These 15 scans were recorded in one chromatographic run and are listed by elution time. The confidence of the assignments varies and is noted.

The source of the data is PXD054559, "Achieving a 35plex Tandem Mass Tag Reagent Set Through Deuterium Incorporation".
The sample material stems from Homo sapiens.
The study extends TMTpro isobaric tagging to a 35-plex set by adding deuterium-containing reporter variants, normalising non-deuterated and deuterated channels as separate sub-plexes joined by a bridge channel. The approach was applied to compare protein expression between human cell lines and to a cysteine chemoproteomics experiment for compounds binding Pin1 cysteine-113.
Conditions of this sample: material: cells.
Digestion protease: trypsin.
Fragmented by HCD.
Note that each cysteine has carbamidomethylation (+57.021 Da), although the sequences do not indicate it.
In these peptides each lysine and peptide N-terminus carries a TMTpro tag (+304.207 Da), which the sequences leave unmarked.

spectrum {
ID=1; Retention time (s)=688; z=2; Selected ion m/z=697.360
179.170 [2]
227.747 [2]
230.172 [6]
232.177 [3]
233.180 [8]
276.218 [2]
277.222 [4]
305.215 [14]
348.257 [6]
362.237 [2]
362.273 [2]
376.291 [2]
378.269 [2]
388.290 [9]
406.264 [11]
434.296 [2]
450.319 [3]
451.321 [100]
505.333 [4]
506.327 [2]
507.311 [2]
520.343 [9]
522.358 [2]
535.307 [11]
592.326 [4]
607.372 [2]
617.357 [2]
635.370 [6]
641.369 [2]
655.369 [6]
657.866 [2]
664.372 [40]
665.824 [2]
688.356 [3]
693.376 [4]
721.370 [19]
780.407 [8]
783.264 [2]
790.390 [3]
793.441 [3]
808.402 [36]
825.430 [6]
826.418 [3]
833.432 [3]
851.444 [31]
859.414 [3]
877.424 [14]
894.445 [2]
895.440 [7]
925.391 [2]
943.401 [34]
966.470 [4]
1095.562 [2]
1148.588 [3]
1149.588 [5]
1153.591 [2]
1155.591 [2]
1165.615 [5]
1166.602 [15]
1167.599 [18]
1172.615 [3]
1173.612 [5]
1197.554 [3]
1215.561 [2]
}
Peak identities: no assignments
Plausible peptides: unassigned

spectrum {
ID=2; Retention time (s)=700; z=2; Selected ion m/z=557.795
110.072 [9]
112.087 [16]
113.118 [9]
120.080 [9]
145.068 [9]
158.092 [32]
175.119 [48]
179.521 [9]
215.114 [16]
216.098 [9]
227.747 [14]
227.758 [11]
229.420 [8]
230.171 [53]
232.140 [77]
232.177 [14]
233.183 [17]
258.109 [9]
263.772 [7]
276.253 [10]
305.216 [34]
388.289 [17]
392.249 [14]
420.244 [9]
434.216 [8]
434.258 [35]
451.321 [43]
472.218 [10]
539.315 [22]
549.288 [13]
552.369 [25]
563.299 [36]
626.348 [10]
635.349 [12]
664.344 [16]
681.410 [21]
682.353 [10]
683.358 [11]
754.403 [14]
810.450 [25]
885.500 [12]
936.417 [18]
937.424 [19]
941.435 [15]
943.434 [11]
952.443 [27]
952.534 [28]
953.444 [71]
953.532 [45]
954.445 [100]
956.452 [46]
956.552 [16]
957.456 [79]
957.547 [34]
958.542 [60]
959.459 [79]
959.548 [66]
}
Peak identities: 232.140 y2, 175.119 y1, 305.216 intact tag, 158.092 y1-17, 539.315 b2, 215.114 y2-17, 112.087 immonium R-17, 754.403 b4, 392.249 b1, 472.218 y4-17, 626.348 b3, 120.080 immonium F
Plausible peptides: {"SFSQEGR": 0.80, "other": 0.20}

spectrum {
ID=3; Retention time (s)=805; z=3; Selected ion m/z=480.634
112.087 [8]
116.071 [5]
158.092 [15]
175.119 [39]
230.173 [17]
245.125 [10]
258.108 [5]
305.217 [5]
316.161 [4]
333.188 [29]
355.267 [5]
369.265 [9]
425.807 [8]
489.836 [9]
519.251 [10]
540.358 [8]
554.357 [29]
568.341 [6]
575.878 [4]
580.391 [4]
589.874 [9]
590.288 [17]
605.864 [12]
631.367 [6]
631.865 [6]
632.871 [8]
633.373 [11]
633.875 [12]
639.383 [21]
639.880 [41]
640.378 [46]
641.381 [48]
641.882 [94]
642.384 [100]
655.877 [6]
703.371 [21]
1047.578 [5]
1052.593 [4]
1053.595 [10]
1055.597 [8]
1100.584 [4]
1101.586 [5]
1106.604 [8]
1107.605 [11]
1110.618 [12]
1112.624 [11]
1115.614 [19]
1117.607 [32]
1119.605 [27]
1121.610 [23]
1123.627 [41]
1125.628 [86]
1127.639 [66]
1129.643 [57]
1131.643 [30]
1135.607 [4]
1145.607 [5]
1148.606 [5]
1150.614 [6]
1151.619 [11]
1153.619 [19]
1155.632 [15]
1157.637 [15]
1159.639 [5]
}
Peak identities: 175.119 y1, 703.371 y7, 590.288 y6, 158.092 y1-17, 519.251 y5, 245.125 y2-17, 589.874 b6(2+), 369.265 b1(2+), 112.087 immonium R-17, 425.807 b2(2+), 305.217 intact tag
Plausible peptides: {"KIAEAGSR": 0.70, "KIAEGASR": 0.10, "other": 0.20}

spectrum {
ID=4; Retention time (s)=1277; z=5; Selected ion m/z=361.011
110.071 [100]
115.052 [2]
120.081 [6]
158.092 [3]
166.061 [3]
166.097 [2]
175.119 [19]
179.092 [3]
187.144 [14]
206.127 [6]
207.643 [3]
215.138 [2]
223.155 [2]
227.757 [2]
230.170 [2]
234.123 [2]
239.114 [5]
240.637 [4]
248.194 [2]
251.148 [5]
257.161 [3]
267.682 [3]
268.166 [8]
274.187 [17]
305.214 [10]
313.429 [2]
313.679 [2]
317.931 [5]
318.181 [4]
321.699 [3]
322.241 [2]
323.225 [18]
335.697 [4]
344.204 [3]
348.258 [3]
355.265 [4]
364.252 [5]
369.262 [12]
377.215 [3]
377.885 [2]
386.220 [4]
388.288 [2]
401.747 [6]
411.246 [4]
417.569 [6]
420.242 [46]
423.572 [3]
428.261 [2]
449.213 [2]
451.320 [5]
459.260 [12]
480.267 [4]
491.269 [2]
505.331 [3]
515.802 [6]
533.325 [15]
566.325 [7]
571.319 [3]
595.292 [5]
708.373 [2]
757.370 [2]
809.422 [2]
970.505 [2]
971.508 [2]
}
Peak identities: no assignments
Plausible peptides: unknown

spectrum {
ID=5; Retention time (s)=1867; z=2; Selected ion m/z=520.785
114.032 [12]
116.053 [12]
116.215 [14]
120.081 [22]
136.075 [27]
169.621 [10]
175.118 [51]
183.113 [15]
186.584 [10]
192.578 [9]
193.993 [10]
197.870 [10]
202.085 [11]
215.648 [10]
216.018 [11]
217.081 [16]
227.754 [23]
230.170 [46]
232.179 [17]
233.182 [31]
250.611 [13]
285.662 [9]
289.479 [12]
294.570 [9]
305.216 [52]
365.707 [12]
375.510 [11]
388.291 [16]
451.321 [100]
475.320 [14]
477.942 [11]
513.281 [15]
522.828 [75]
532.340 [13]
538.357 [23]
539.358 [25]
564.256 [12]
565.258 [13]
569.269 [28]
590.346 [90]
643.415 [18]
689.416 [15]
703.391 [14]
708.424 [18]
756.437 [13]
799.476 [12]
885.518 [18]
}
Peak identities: no assignments
Plausible peptides: no confident match

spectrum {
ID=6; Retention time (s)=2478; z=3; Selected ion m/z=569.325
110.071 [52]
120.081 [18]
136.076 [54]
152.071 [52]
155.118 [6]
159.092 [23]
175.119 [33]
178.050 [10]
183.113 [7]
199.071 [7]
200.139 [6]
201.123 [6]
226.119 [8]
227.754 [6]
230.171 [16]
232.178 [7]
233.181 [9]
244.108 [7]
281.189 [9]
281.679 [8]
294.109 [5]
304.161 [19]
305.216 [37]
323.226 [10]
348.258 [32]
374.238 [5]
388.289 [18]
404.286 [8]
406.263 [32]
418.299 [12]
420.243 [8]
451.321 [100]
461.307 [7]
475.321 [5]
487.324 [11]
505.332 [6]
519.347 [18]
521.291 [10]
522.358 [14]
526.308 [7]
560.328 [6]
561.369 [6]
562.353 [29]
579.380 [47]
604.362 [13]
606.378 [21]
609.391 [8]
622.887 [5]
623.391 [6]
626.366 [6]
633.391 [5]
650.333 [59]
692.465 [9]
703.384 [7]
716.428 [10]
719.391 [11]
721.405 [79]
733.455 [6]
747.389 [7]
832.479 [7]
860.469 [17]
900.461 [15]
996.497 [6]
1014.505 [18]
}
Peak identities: no assignments
Plausible peptides: unassigned

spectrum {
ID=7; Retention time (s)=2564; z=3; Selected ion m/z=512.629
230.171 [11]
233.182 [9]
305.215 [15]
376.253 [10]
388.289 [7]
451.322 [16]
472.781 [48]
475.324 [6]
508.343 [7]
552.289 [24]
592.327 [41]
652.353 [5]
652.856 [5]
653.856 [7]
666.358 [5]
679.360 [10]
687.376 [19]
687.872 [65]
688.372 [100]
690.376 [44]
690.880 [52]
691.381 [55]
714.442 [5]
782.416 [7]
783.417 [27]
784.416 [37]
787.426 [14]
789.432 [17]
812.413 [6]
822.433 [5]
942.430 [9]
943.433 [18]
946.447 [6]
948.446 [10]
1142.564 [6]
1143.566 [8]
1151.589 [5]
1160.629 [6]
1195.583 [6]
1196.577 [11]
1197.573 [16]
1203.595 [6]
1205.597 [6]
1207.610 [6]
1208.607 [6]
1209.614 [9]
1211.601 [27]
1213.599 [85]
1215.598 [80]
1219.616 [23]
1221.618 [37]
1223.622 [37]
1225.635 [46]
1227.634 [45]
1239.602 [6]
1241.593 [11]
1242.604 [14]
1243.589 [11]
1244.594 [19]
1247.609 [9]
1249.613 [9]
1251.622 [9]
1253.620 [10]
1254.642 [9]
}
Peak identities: no assignments
Plausible peptides: unassigned

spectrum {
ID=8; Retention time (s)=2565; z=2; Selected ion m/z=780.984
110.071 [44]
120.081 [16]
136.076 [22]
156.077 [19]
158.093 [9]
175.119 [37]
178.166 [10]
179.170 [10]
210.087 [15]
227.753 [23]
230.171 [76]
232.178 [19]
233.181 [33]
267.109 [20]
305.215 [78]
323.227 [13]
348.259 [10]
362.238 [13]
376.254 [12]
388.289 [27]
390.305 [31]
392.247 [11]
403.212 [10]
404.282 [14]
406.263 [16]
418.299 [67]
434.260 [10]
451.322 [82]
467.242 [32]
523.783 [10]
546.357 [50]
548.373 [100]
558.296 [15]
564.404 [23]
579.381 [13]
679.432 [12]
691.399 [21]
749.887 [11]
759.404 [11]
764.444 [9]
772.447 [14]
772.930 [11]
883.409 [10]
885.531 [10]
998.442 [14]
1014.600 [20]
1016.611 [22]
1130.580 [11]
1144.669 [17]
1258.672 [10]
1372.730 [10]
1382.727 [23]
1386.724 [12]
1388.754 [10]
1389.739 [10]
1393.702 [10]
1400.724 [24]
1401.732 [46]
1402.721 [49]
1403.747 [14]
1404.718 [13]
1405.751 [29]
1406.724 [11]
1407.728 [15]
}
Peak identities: 548.373 y2, 451.322 y1, 305.215 intact tag, 418.299 b1, 546.357 b2, 390.305 a1, 772.447 b4, 885.531 b5
Plausible peptides: {"LQPELQPK": 0.75, "other": 0.25}

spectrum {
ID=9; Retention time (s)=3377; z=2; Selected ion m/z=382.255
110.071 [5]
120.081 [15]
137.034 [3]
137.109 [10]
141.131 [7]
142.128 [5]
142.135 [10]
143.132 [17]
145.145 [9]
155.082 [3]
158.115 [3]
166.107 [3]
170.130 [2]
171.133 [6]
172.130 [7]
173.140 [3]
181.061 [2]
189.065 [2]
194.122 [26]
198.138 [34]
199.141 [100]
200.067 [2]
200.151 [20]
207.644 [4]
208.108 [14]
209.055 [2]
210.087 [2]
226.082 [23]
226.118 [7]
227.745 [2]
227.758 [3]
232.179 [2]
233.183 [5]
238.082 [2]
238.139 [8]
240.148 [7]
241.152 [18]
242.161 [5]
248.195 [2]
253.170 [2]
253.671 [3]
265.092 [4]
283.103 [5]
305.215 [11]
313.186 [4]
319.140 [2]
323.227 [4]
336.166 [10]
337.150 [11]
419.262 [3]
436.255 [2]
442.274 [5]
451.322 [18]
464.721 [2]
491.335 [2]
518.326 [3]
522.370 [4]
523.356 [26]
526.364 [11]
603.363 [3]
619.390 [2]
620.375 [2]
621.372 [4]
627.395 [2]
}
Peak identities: no assignments
Plausible peptides: unidentified

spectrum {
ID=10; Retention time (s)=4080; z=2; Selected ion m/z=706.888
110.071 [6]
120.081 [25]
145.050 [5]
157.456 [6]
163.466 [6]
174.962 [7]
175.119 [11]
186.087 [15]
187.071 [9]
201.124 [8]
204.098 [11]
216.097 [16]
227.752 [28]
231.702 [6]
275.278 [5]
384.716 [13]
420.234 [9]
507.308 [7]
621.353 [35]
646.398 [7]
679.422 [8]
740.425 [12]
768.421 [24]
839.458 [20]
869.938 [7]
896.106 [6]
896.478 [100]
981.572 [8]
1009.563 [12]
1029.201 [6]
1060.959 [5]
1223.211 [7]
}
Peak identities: no assignments
Plausible peptides: none found

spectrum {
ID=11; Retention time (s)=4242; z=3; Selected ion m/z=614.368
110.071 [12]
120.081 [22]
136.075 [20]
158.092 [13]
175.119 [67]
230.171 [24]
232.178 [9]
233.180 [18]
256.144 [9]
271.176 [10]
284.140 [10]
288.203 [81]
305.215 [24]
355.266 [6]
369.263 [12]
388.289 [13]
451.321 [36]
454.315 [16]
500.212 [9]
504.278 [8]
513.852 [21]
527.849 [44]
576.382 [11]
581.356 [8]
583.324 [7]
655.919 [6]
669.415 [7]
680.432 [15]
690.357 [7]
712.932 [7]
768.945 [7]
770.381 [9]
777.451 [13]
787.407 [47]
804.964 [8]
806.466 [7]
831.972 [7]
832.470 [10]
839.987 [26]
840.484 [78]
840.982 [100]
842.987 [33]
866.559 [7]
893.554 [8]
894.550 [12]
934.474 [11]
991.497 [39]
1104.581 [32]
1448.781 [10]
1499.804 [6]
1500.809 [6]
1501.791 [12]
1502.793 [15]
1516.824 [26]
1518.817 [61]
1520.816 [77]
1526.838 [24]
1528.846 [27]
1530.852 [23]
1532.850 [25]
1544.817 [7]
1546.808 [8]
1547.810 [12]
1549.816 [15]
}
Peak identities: no assignments
Plausible peptides: unidentified

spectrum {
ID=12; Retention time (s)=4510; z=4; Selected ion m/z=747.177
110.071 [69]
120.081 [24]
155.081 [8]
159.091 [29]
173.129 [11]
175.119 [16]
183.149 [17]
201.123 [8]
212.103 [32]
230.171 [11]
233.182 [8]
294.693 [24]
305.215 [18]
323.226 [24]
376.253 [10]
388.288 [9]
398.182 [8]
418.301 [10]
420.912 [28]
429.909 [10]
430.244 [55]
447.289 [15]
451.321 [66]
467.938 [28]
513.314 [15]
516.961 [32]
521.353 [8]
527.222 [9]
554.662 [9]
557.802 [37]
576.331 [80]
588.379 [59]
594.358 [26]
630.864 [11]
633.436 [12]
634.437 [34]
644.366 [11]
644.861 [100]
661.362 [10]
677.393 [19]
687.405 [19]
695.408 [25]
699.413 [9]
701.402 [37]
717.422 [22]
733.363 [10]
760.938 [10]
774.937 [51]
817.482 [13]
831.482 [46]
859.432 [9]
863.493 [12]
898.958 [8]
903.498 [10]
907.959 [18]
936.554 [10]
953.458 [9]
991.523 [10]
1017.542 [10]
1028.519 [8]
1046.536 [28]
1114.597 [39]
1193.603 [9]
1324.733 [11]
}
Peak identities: no assignments
Plausible peptides: unidentified

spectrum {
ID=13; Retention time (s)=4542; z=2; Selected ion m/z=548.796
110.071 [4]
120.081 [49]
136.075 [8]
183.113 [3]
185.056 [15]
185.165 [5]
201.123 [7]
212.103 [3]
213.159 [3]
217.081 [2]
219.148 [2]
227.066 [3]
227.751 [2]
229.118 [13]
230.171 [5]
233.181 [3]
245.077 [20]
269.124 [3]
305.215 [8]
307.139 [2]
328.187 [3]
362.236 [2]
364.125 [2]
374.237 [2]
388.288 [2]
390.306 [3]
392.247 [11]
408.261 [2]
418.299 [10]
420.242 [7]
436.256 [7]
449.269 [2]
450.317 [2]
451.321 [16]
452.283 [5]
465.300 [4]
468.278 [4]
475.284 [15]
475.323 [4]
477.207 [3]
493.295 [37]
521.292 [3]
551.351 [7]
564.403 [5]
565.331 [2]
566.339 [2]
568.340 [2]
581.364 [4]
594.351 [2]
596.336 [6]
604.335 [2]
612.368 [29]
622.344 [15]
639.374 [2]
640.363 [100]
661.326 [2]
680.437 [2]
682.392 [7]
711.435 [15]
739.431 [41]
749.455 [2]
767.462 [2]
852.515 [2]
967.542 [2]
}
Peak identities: no assignments
Plausible peptides: no confident match

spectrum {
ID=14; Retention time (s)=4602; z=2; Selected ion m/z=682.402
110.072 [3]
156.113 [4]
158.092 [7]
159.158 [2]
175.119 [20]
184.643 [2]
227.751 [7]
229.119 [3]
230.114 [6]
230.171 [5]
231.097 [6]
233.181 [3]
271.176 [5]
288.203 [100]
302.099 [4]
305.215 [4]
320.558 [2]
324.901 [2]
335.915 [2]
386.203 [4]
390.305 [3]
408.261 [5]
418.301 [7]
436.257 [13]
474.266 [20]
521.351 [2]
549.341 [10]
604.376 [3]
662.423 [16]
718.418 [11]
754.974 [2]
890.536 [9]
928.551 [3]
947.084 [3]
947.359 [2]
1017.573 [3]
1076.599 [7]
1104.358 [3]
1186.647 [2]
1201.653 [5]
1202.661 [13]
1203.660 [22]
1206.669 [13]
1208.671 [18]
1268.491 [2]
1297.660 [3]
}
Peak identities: 288.203 y2, 474.266 y4, 175.119 y1, 662.423 b3, 436.257 b1, 549.341 b2, 890.536 b5, 158.092 y1-17, 1076.599 b7, 271.176 y2-17, 408.261 a1, 386.203 y3-17, 302.099 int. DAD, 305.215 intact tag, 229.119 int. ID, 928.551 y8
Plausible peptides: {"MLLIDADLR": 0.85, "other": 0.15}

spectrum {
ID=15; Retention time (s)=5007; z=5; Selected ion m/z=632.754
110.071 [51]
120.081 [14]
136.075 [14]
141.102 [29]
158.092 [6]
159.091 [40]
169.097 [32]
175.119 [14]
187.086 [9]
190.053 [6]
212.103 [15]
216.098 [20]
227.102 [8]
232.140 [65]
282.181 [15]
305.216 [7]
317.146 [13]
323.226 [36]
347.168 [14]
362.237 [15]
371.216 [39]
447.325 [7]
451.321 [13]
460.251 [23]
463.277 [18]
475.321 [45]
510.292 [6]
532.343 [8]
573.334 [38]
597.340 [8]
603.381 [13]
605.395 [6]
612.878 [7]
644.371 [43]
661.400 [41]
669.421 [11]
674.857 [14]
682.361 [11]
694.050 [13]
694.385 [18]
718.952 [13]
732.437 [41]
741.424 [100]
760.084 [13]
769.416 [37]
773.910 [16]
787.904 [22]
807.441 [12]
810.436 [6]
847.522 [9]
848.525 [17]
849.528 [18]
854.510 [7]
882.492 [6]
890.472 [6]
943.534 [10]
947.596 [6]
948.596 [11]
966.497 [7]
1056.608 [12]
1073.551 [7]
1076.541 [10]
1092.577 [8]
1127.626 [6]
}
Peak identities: no assignments
Plausible peptides: no peptide assigned